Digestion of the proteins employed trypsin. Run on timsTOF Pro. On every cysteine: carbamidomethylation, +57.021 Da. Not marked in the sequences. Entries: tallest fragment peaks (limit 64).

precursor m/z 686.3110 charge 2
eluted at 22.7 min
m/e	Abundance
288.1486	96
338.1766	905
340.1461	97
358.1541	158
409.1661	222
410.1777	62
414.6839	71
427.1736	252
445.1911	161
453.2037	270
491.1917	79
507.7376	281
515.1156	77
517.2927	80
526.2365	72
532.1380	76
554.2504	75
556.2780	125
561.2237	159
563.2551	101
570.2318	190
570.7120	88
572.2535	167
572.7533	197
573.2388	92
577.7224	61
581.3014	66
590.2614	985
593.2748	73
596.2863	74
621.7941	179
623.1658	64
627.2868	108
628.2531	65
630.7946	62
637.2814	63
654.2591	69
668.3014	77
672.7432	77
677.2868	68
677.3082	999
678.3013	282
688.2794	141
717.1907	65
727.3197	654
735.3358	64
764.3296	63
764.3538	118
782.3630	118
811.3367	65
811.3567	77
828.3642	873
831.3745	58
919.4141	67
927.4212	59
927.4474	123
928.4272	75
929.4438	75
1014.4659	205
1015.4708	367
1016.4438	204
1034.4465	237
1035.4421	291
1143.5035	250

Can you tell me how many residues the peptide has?
The peptide has 11 residues.

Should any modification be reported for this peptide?
Modifications to report: none.

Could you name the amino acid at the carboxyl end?
R, that is, arginine.

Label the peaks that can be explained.
338.1766	y2 +YR
453.2037	y3 +D
590.2614	y4 +H
727.3197	y5 +H
828.3642	y6 +T
414.6839	y6 2+
927.4474	y7 +V
1014.4659	y8 +S
507.7376	y8 2+
1143.5035	y9 +E
572.2535	y9 2+
621.7941	y10 2+ +V
358.1541	b3 +EVE
445.1911	b4 +S
782.3630	b7 +VTH
919.4141	b8 +H
1034.4465	b9 +D
573.2388	y4-NH3
811.3567	y6-NH3
563.2551	y9-H2O 2+
340.1461	b3-H2O
427.1736	b4-H2O
526.2365	b5-H2O
627.2868	b6-H2O
764.3538	b7-H2O
1016.4438	b9-H2O
677.3082	precursor-H2O 2+
491.1917	THHD internal
572.7533	y9 2+ 13C
1035.4421	b9 13C

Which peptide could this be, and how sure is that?
EVESVTHHDYR
Reliability: firm, 99%
Other contenders: -

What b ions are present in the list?
b3, b4, b7, b8 and b9.

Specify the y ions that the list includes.
y2, y3, y4, y5, y6, y7, y8, y9 and y10.

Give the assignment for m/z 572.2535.
The annotation at m/z 572.2535 is y9 2+, which stands for the last 9 residues (ESVTHHDYR), charge 2+.

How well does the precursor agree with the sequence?
theoretical_mz=686.3180; error=-10.2 ppm.